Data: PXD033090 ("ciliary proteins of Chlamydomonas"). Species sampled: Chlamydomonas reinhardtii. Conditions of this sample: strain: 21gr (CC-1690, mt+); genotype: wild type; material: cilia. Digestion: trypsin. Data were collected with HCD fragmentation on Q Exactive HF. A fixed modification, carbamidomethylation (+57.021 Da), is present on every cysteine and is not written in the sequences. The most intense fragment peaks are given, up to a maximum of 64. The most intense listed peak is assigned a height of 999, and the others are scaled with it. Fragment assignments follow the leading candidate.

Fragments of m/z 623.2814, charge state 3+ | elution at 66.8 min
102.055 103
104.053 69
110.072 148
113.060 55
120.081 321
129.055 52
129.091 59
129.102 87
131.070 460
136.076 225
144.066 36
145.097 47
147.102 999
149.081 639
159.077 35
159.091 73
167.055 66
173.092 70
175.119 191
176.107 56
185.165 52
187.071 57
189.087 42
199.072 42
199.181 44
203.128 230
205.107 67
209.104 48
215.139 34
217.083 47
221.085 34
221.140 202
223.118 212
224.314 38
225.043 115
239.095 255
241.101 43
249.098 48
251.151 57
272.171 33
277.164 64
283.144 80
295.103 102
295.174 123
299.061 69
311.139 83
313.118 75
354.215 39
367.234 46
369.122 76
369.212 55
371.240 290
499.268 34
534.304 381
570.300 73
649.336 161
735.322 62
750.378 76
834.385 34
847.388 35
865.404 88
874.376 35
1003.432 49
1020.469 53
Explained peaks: 175.12 y1 +R, 371.24 y3 +PV, 534.30 y4 +Y, 649.34 y5 +D, 750.38 y6 +T, 865.40 y7 +D, 499.27 b4, 570.30 b5 +A, 1003.43 b9, 354.22 y3-NH3, 847.39 y7-H2O, 102.06 Imm-E, 110.07 Imm-H, 120.08 Imm-F, 136.08 Imm-Y
Plausible peptides: {"FTIHACSGEDTDYPVR": "99%"}
Cleavages seen: 8 of 15; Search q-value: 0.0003